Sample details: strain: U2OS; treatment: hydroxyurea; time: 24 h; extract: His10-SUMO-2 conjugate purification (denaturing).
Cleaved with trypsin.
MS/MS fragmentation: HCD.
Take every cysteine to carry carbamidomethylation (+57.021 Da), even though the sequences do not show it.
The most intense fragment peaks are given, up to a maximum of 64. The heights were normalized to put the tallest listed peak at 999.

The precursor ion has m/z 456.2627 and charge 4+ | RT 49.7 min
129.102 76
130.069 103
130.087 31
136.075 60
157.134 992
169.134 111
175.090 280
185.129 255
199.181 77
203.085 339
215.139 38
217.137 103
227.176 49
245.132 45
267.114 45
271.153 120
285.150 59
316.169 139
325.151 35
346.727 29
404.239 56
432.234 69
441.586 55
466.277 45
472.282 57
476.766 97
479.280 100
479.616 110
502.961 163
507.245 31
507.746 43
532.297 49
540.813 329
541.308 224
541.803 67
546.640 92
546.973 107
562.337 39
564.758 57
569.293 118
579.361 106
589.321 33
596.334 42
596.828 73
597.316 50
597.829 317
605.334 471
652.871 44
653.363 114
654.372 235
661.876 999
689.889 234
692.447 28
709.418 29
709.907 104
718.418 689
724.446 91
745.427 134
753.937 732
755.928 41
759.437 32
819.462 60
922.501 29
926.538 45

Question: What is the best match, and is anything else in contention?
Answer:
1. ALMAILEHSHRIRFK, 99%

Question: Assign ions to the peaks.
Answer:
y(10)²⁺ 661.876
a(2) 157.134
y(12)²⁺ 753.937
y(11)²⁺ 718.418
y(9)²⁺ 605.334
internal MA 203.085
y(8)²⁺ 540.813
internal MA-CO 175.090
b(2) 185.129
y(12)³⁺ 502.961
b(3) 316.169
y(12)-NH3²⁺ 745.427
y(10)-NH3²⁺ 653.363
y(11)³⁺ isotope 479.616
y(13)³⁺ isotope 546.973
y(11)-NH3²⁺ 709.907
internal LM-CO 217.137
y(11)³⁺ 479.280
y(13)³⁺ 546.640
internal IL-CO 199.181
y(1)-H2O 129.102
y(13)²⁺ 819.462
y(7)²⁺ 472.282
y(10)³⁺ 441.586
internal IL 227.176
y(8)-NH3²⁺ 532.297
y(7)-NH3 926.538
internal LM 245.132
y(10)-H2O²⁺ 652.871
y(9)-H2O²⁺ 596.334
b(13)-H2O²⁺ 755.928
y(1)-NH3 130.087
y(11)-H2O²⁺ 709.418

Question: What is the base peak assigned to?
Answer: The peak at m/z 661.876 comes from y(10)²⁺, that is, the last 10 residues (LEHSHRIRFK), charge 2+.

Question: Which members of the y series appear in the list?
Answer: y7, y8, y9, y10, y11, y12 and y13.

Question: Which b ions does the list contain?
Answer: b2 and b3.

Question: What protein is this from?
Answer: General transcription factor II-I repeat domain-containing protein 1 (GTF2IRD1, Q9UHL9), residues 185 to 199.